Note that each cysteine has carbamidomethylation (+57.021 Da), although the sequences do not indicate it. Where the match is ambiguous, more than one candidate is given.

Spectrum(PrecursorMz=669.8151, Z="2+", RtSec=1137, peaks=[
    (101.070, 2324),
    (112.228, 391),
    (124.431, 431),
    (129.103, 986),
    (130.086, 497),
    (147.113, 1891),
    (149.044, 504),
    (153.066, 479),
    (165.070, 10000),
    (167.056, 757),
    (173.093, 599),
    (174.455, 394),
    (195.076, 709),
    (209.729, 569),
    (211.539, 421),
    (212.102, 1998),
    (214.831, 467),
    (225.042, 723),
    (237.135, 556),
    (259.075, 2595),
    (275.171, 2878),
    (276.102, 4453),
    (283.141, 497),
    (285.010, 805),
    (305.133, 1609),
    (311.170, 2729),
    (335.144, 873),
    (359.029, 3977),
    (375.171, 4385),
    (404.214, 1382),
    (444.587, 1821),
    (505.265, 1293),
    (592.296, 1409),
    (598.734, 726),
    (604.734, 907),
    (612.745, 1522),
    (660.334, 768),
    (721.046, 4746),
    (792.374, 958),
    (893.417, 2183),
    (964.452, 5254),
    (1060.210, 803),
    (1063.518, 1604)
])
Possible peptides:
1) M(ox)QVATAESTEGAK - firm
Elemental formula: C53H91N15O23S
Theoretical neutral mass: 1337.6133 Da
Explained intensity: 53%
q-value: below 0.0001
Source protein: Ion-translocating oxidoreductase complex subunit C (rnfC, A0A0B7GX01)
Observed mass: 1337.616 Da
Residues the ladder does not order: M1-Q2, A6-E7, G11-A12
Marked peaks: 101.07 [Q immonium], 129.10 [y1-H2O], 130.09 [y1-NH3], 147.11 [y1], 173.09 [internal AT], 212.10 [b2-CH4SO], 259.08 [b2-NH3], 275.17 [y3], 276.10 [b2], 311.17 [b3-CH4SO], 375.17 [b3], 404.21 [y4], 505.27 [y5], 592.30 [y6], 792.37 [y8], 893.42 [y9], 964.45 [y10], 1063.52 [y11]

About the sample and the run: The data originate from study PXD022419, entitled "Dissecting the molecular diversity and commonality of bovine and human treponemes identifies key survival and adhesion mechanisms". Recorded for this sample: material: cell pellet. The protease here was trypsin. MS used: Q Exactive.